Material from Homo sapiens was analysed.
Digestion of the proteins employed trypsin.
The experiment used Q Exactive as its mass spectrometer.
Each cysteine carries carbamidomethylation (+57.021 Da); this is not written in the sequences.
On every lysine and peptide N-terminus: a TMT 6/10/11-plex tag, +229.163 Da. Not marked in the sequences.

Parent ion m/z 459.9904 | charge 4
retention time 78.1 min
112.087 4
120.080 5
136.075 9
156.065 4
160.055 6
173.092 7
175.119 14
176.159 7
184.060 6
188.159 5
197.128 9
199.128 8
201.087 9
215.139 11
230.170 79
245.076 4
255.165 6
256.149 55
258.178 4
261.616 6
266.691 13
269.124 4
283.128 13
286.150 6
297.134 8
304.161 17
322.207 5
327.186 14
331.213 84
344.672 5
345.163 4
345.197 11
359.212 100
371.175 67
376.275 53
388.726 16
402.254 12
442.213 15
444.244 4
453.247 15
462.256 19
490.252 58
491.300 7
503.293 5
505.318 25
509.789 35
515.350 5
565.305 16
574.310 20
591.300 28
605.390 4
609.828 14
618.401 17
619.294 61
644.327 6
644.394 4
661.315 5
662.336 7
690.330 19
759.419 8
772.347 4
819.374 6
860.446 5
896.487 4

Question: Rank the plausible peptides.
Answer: EMEAELEDERK (0.99)

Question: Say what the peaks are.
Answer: {"112.09": "immonium R-NH3", "173.09": "internal-EA-CO", "201.09": "internal-EA", "230.17": "cleaved tag", "245.08": "internal-ED", "258.18": "y2-NH3^2+", "266.69": "y2^2+", "286.15": "internal-ER", "322.21": "y3-H2O^2+", "331.21": "y3^2+", "359.21": "b1", "376.28": "y1", "388.73": "y4^2+", "444.24": "y5-H2O^2+", "453.25": "y5^2+", "462.26": "a2", "490.25": "b2", "509.79": "y6^2+", "515.35": "y2-NH3", "565.31": "y7-H2O^2+", "574.31": "y7^2+", "591.30": "a3", "609.83": "y8^2+", "619.29": "b3", "644.39": "y3-NH3", "662.34": "a4", "690.33": "b4", "759.42": "y4-NH3", "819.37": "b5"}

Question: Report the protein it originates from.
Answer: Myosin-9 (MYH9, P35579), residues 1593 to 1603.

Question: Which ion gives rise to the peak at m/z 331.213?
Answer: m/z 331.213 corresponds to y3^2+, i.e. the last 3 residues (ERK), charge 2+.